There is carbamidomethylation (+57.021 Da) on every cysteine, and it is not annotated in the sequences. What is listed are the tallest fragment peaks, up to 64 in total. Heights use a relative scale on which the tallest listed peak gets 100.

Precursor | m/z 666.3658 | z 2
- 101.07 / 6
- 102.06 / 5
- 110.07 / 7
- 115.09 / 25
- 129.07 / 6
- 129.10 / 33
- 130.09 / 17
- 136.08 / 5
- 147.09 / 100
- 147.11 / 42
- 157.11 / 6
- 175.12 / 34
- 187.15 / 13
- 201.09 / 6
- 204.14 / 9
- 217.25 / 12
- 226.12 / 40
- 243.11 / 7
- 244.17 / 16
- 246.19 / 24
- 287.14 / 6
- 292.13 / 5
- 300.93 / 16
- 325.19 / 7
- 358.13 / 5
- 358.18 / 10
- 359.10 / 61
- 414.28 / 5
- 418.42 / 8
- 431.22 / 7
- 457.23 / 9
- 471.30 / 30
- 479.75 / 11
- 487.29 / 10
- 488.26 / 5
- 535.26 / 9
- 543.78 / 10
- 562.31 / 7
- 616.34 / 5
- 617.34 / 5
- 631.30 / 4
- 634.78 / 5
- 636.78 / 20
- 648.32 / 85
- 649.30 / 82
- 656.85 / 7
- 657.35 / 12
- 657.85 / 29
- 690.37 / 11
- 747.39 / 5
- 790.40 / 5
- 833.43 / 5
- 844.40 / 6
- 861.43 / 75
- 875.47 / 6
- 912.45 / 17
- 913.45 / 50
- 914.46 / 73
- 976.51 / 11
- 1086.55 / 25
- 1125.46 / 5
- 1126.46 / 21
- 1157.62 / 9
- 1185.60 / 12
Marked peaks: 147.11 y1, 246.19 y2, 471.30 y4, 562.31 b4, 690.37 b5, 747.39 b6, 861.43 b7, 431.22 b7^2, 479.75 b8^2, 1086.55 b9, 543.78 b9^2, 1185.60 b10, 129.10 y1-H2O, 130.09 y1-NH3, 1157.62 y10-H2O, 844.40 b7-NH3, 535.26 b9-NH3^2, 833.43 a7, 657.85 prec-NH3^2, 325.19 internal PQV, 101.07 immonium Q, 102.06 immonium E, 136.08 immonium Y
Best hit: RELYQGNPQVK
Estimated confidence: confident
Modified residues: none; Elemental formula: C58H94N18O18; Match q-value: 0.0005; Protein: HD domain-containing protein (RAK27_15590, A0AAW9JWT6); Taxon: Carnobacterium maltaromaticum; Precursor neutral mass: 1330.717 Da

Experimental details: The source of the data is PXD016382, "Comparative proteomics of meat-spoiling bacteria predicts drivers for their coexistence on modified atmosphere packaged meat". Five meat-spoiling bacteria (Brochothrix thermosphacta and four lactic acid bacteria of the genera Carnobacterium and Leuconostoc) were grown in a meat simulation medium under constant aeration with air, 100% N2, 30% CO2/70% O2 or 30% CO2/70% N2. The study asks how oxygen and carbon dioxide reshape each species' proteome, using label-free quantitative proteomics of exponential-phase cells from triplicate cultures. The sample: material: bacterial cells; medium: meat simulation medium; time: exponential growth phase. Peptides were generated by digestion with trypsin. Acquisition: HCD on Q Exactive HF-X.